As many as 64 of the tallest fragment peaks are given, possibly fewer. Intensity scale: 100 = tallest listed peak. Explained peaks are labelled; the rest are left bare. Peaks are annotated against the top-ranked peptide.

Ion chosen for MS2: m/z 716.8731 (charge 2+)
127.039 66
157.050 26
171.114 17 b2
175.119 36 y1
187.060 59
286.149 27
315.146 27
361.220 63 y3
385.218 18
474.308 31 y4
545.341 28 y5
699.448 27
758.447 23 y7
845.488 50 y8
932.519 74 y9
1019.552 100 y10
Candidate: IGDQSSSNVAIVSR, near certain, 99%
Elemental formula: C58H101N19O23
Error: -0.1 ppm
Explained intensity: 63%
Cleavages seen: 9 of 13
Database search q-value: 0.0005
Source protein: 6-phosphogluconolactonase (AFUA_2G05240, Q4WHI9)
Protein positions: 352-365

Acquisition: Experimental condition: material: resting conidia. Digest: trypsin. The instrument in this experiment was Q Exactive.